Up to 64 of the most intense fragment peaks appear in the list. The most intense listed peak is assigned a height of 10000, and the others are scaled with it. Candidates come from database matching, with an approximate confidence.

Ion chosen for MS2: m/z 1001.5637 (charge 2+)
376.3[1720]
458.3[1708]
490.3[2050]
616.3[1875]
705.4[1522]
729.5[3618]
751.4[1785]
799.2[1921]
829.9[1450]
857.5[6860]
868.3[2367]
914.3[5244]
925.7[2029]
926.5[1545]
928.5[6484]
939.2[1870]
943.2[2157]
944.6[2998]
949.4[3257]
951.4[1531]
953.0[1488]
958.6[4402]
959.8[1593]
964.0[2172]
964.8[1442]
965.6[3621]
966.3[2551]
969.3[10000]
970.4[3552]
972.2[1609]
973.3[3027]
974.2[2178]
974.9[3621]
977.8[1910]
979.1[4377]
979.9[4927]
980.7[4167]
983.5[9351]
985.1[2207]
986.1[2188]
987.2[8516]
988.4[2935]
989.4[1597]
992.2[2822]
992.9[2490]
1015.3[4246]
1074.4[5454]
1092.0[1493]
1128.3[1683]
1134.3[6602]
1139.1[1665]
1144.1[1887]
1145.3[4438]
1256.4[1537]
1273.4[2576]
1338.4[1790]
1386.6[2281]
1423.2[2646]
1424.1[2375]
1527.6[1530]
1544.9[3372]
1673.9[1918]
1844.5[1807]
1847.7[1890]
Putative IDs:
1. [+229.1629]-VEGTLQASPPGYLTALR (confidence 0.90)
PTMs: a TMT 6/10/11-plex tag on the N-terminus
Chemical formula: C87[13C]4H149N22[15N]O27
Error: +1.5 ppm
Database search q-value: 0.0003
Order not shown by the fragments: G3-T4, P9-R17
Ion assignments:
376.3[1720] = ?
458.3[1708] = b2
490.3[2050] = ?
616.3[1875] = b4
705.4[1522] = ?
729.5[3618] = b5
751.4[1785] = ?
799.2[1921] = ?
829.9[1450] = ?
857.5[6860] = b6
868.3[2367] = ?
914.3[5244] = ?
925.7[2029] = ?
926.5[1545] = ?
928.5[6484] = b7
939.2[1870] = ?
943.2[2157] = ?
944.6[2998] = ?
949.4[3257] = ?
951.4[1531] = ?
953.0[1488] = ?
958.6[4402] = ?
959.8[1593] = ?
964.0[2172] = ?
964.8[1442] = ?
965.6[3621] = ?
966.3[2551] = ?
969.3[10000] = ?
970.4[3552] = ?
972.2[1609] = ?
973.3[3027] = ?
974.2[2178] = ?
974.9[3621] = ?
977.8[1910] = ?
979.1[4377] = ?
979.9[4927] = ?
980.7[4167] = ?
983.5[9351] = ?
985.1[2207] = ?
986.1[2188] = ?
987.2[8516] = y9
988.4[2935] = y9 13C
989.4[1597] = ?
992.2[2822] = ?
992.9[2490] = ?
1015.3[4246] = b8
1074.4[5454] = y10
1092.0[1493] = ?
1128.3[1683] = ?
1134.3[6602] = ?
1139.1[1665] = ?
1144.1[1887] = ?
1145.3[4438] = y11
1256.4[1537] = ?
1273.4[2576] = y12
1338.4[1790] = ?
1386.6[2281] = y13
1423.2[2646] = ?
1424.1[2375] = ?
1527.6[1530] = y15-NH3
1544.9[3372] = y15
1673.9[1918] = y16
1844.5[1807] = ?
1847.7[1890] = ?

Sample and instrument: The sample derives from Homo sapiens. Proteins were digested with trypsin. The peptide ions were fragmented by CID; the mass spectrometer was Orbitrap Fusion. Fragments were measured at unit resolution, so match them within 0.5 m/z.